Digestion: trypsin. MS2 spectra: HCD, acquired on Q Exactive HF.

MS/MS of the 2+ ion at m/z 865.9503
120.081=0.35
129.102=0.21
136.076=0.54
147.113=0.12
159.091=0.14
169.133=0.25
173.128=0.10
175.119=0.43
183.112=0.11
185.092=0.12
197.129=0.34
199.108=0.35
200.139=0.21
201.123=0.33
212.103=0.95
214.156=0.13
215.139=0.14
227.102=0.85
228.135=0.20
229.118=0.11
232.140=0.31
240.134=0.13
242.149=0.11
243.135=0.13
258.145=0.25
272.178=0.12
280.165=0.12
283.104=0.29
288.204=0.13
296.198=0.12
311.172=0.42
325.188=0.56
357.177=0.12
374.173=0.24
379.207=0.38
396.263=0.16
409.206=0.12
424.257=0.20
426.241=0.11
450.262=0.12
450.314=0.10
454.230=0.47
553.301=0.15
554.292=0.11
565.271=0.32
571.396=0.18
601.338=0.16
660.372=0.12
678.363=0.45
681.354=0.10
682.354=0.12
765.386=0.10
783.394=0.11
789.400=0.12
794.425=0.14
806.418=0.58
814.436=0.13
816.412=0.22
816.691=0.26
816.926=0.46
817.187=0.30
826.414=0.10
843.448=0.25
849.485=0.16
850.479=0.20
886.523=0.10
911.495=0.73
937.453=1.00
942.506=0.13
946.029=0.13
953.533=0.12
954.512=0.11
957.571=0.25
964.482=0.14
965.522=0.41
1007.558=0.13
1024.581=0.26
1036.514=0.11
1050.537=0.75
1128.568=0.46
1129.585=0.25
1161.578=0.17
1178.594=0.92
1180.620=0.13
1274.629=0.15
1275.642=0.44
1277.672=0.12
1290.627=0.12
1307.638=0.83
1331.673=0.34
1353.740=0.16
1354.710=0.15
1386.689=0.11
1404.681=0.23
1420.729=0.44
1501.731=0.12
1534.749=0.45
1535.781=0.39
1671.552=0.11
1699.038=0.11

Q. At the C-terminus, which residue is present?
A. Arginine, symbol R.

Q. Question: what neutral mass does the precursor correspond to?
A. The calculation (m/z − 1.00728) × 2 returns 1729.886 Da.

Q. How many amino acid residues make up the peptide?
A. The peptide has 14 residues.

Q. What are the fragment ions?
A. 175.119 (y1), 232.140 (y2), 379.207 (y3), 565.271 (y4), 678.363 (y5), 806.418 (y6), 937.453 (y7), 1050.537 (y8), 1178.594 (y9), 1307.638 (y10), 1420.729 (y11), 1534.749 (y12), 816.412 (y13^2+), 197.129 (b2), 311.172 (b3), 424.257 (b4), 553.301 (b5), 681.354 (b6), 794.425 (b7), 789.400 (y6-NH3), 1161.578 (y9-NH3), 1290.627 (y10-NH3), 1036.514 (b9-NH3), 169.133 (a2), 396.263 (a4), 325.188 (int. PNL), 357.177 (int. NLE), 454.230 (int. PNLE), 120.081 (imm F)

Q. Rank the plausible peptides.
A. VPNLEQLMQLE[+57.0215]FGR
Confidence in the match: 90%

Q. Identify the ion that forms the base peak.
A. m/z 937.453 is due to y7, that is, the last 7 residues (MQLEFGR), charge 1+.

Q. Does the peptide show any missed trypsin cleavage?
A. None.

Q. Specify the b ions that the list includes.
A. b2, b3, b4, b5, b6 and b7.